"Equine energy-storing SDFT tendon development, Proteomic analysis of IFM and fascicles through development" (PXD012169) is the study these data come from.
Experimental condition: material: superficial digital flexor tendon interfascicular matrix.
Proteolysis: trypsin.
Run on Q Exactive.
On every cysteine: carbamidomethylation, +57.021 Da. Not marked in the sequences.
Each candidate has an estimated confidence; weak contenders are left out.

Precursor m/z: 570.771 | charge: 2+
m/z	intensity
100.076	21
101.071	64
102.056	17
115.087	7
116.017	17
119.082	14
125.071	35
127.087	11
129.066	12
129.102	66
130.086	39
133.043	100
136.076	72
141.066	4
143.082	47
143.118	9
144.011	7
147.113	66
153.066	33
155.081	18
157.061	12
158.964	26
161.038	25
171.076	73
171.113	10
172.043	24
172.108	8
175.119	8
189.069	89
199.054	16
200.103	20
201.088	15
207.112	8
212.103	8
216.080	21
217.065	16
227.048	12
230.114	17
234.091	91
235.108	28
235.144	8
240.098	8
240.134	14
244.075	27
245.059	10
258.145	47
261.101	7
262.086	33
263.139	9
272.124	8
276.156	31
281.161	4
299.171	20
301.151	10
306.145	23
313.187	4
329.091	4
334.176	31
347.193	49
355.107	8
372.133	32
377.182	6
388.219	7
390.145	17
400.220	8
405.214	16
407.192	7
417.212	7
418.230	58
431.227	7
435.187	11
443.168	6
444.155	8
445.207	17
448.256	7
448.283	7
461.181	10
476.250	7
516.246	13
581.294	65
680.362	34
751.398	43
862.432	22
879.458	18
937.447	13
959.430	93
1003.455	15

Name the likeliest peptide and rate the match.
#1 CTQAVYAAEK | 99%

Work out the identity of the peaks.
* 133.043 = a1+
* 234.091 = a2+
* 136.076 = Imm-Y
* 147.113 = y1+
* 129.102 = y1-H2O+
* 581.294 = y5+
* 101.071 = Imm-Q
* 418.230 = y4+
* 347.193 = y3+
* 143.082 = int(AA)
* 258.145 = y2-H2O+
* 751.398 = y7+
* 130.086 = y1-NH3+
* 680.362 = y6+
* 262.086 = b2+
* 372.133 = b3-H2O+
* 276.156 = y2+
* 334.176 = int(AVY)
* 235.108 = int(YA)
* 244.075 = b2-H2O+
* 306.145 = int(YAA)
* 862.432 = y8-NH3+
* 200.103 = int(QA)
* 299.171 = int(QAV)
* 879.458 = y8+
* 102.056 = Imm-E
* 230.114 = int(TQ)
* 390.145 = b3+
* 405.214 = int(AVYA)
* 201.088 = int(AE)
* 435.187 = int(YAAE)
* 461.181 = b4+
* 301.151 = int(TQA)
* 171.113 = int(AV)
* 263.139 = int(VY)
* 143.118 = int(AV-CO)
* 207.112 = int(YA-CO)
* 444.155 = b4-NH3+
* 400.220 = y4-H2O+
* 272.124 = int(AAE)
* 212.103 = int(TQ-H2O)
* 172.108 = int(QA-CO)
* 235.144 = int(VY-CO)
* 431.227 = y8-H2O++
* 115.087 = int(AA-CO)
* 443.168 = b4-H2O+

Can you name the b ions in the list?
b2, b3 and b4.